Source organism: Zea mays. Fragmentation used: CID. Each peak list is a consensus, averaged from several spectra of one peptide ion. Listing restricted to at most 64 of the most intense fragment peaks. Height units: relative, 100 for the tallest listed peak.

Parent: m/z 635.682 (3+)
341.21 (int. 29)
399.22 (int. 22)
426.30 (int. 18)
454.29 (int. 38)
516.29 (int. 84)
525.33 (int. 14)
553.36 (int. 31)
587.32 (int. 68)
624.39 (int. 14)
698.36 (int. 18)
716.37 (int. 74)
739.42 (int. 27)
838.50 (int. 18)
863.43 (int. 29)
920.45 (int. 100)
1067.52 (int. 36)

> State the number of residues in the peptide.
Residue count: 18.

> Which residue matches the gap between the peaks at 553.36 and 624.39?
For a gap of 71.03, the match is alanine (A), with residue mass 71.04.

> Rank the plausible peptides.
#1 AAVVLVADVFGFEAPIMR (confidence 99%)

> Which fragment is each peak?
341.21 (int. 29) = b4
399.22 (int. 22) = int. LVAD
426.30 (int. 18) = a5
454.29 (int. 38) = b5
516.29 (int. 84) = y4
525.33 (int. 14) = n/a
553.36 (int. 31) = b6
587.32 (int. 68) = y5
624.39 (int. 14) = b7
698.36 (int. 18) = y6-H2O
716.37 (int. 74) = y6
739.42 (int. 27) = b8
838.50 (int. 18) = b9
863.43 (int. 29) = y7
920.45 (int. 100) = y8
1067.52 (int. 36) = y9